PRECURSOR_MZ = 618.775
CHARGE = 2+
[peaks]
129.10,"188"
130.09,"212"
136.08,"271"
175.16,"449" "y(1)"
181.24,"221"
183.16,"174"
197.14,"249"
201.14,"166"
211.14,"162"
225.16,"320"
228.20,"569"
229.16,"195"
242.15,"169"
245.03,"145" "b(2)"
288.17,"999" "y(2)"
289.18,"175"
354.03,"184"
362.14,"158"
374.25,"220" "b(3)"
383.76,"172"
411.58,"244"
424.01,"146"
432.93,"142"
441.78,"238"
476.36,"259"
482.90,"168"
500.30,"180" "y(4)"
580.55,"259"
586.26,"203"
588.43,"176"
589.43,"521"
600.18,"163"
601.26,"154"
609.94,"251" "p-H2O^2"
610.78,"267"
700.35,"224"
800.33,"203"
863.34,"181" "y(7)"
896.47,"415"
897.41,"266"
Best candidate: M[+15.9949]PEMTMPDIR
Chance of being right: 95%
Modified residues: oxidation on M1
Chemical formula: C50H85N13O17S3
Calculated monoisotopic mass: 1235.5349 Da
Matched intensity: 24%
From protein: Periaxin (Prx, O55103)
Residues: 648-657
Organism: Mus musculus

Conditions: Sample source (organism): Mus musculus. The sample: material: spinal cord lysate; extract: SDS-PAGE gel slice, in-gel trypsin digest. Measured on Orbitrap Fusion Lumos. The fragment scans are low resolution (about ±0.5 m/z).